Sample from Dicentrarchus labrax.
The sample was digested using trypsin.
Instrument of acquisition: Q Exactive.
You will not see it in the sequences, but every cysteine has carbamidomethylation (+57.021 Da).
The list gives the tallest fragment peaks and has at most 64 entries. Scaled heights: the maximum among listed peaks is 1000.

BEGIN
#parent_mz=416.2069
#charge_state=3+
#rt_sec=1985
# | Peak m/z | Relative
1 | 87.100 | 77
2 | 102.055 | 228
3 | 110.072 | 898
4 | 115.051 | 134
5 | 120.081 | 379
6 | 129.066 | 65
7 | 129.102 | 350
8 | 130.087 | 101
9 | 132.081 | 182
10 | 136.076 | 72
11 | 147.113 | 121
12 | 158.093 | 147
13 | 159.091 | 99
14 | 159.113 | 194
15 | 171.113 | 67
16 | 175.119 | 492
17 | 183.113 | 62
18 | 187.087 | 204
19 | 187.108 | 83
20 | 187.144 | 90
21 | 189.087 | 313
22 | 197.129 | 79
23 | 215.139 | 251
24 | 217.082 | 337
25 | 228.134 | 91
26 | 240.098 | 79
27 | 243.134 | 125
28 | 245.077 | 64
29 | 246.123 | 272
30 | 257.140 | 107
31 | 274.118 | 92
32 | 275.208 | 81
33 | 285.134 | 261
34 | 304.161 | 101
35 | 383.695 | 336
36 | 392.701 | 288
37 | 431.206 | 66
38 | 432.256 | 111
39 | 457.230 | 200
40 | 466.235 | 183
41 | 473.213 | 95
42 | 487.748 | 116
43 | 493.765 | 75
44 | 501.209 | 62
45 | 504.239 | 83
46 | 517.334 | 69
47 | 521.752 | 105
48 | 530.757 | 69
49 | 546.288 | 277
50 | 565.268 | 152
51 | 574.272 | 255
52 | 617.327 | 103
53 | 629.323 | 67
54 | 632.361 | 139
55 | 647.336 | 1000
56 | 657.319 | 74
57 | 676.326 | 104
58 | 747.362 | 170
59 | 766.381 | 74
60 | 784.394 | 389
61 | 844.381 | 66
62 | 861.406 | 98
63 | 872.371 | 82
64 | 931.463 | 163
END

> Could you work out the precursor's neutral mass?
1245.599 Da. Working: subtract the proton mass 1.00728 from the m/z, then multiply by 3.

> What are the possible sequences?
VSEFHTELER 99%

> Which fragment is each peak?
102.055 imm E, 110.072 imm H, 120.081 imm F, 158.093 y1-NH3, 159.113 a2, 175.119 y1, 187.108 b2, 189.087 int SE-CO, 215.139 int EL-CO, 217.082 int SE, 243.134 int EL, 257.140 int FH-CO, 285.134 int FH, 304.161 y2, 383.695 y6-H2O²⁺, 392.701 y6²⁺, 457.230 y7-H2O²⁺, 466.235 y7²⁺, 501.209 int SEFH, 521.752 y8-H2O²⁺, 530.757 y8²⁺, 546.288 y4, 565.268 y9-H2O²⁺, 574.272 y9²⁺, 629.323 y5-H2O, 647.336 y5, 766.381 y6-H2O, 784.394 y6, 931.463 y7

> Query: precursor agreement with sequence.
That is an error of -0.1 ppm, since the calculated m/z is 416.2069.